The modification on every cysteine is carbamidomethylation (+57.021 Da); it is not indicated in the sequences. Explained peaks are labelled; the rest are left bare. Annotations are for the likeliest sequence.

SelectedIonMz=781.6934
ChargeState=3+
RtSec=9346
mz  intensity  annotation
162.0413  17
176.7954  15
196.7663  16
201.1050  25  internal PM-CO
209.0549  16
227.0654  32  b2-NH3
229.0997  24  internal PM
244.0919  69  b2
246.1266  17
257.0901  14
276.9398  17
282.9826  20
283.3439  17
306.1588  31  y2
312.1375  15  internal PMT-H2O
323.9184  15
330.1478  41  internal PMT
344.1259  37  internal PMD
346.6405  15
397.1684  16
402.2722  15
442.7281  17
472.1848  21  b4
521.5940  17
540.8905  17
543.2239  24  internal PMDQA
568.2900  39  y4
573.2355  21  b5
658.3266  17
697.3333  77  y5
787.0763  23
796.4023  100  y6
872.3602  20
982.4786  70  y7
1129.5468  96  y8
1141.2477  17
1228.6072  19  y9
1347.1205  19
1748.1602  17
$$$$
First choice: DQPMTPMDQAVFWVEYVMR - 0.99
PTMs: none
Chemical formula: C105H155N25O30S3
Precursor error: +2.1 ppm
Backbone bonds with an ion: 10 of 18
From protein: UDP-glucuronosyltransferase (ugt5d1, A0A8C4DWD0)
Organism: Dicentrarchus labrax
Residues the ladder does not order: D1-Q2, P3-M4, P6-A10, Y16-V17, M18-R19

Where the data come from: Derived from Dicentrarchus labrax. Conditions of this sample: material: liver; time: 85 days of feeding. Proteolysis: trypsin. Instrument of acquisition: Q Exactive.